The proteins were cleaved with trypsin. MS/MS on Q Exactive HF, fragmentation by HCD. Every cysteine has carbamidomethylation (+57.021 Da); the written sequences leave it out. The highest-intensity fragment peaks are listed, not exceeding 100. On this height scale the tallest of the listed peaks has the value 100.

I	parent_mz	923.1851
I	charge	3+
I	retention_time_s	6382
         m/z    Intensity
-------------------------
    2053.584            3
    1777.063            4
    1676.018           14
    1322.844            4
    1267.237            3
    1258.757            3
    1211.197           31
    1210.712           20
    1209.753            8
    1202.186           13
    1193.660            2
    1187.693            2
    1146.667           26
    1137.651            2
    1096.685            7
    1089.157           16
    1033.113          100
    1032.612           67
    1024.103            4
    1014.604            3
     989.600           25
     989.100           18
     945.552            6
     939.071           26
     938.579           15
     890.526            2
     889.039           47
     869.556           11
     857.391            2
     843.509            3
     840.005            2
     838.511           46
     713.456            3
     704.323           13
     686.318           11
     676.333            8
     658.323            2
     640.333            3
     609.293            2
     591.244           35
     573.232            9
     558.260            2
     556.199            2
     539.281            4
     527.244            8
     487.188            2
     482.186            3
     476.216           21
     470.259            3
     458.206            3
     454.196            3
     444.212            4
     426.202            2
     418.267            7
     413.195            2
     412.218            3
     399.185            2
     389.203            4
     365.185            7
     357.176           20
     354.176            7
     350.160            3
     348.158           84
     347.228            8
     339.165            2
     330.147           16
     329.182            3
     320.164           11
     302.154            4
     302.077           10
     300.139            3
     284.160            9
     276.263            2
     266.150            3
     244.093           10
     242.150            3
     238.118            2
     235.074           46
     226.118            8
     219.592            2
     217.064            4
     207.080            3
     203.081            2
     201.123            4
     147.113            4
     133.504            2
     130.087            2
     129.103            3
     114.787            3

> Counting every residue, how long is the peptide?
Residues: 25.

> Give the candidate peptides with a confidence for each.
M[Oxidation]SIQDISTVTPQQLINIRPVVASIK (near certain, 99%)

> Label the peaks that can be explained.
ion	m/z
y1-18	129.103
y1-17	130.087
y1	147.113
y4-17(2+)	201.123
a2	207.080
b2-18	217.064
int. PQ	226.118
b2	235.074
int. IQ	242.150
int. QD	244.093
b3-64	284.160
a3	320.164
int. SIQ	329.182
b3-18	330.147
y3	347.228
b3	348.158
int. PQQ	354.176
int. IQD	357.176
int. STVT	389.203
b4-64	412.218
y4	418.267
int. SIQD	444.212
b4-18	458.206
int. IQDI	470.259
b4	476.216
b5-64	527.244
b5-18	573.232
b5	591.244
b6-64	640.333
a6	676.333
b6-18	686.318
b6	704.323
y7	713.456
y15(2+)	838.511
y8	869.556
y16(2+)	889.039
y17(2+)	938.579
y18(2+)	989.100
y18(2+) 13C	989.600
y19-17(2+)	1024.103
y19(2+)	1032.612
y19(2+) 13C	1033.113
y20(2+)	1089.157
y10	1096.685
y21-18(2+)	1137.651
y21(2+)	1146.667
y22-17(2+)	1202.186
y11	1209.753
y22(2+)	1210.712
y23(2+)	1267.237
y12	1322.844
y15	1676.018
y16	1777.063